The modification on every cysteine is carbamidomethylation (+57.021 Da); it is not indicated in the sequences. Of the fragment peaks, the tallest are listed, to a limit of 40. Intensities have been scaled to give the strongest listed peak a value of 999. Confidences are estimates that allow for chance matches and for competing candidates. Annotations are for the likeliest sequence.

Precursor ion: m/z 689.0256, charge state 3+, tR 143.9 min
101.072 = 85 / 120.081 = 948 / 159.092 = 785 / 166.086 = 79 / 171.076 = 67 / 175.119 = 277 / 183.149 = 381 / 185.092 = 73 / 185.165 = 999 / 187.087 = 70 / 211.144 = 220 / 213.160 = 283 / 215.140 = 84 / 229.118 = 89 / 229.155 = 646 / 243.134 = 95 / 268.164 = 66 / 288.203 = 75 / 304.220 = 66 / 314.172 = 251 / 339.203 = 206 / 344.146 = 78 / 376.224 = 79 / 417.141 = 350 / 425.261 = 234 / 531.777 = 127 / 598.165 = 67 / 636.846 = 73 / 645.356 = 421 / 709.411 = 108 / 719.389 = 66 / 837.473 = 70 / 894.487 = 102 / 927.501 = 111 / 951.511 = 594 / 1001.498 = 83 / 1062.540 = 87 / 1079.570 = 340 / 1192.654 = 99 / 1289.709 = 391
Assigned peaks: y1 +R 175.12, y2 +L 288.20, y3 +H 425.26, y6 +GQV 709.41, y7 +Q 837.47, y8 +G 894.49, y9 +G 951.51, y10 +Q 1079.57, y11 +L 1192.65, y12 +P 1289.71, y12 2+ 645.36, b2 +VL 213.16, y10-NH3 1062.54, y10-NH3 2+ 531.78, y12-NH3 2+ 636.85, a2 185.17, internal PL-CO 183.15, internal PL 211.14, internal LD 229.12, internal PLQ 339.20, internal LDD 344.15, internal DDW 417.14, Q immonium 101.07, F immonium 120.08, W immonium 159.09
Matches:
  VLDDWFPLQGGQGQVHLR	99%
Calculated mass: 2064.0541 Da
Matched intensity: 80%
Backbone bonds with an ion: 11 of 17
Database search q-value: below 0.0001
From protein: Extended synaptotagmin-1 (ESYT1, Q9BSJ8)
Position in protein: 428-445
Observed mass: 2064.055 Da
Specificity: one end was not made by the enzyme

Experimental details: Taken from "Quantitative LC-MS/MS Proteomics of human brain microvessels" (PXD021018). This one is from Homo sapiens. Sample details: material: brain microvessels; extract: tryptic peptides (FASP). Digest: trypsin. Instrument: Q Exactive HF (fragmentation by HCD).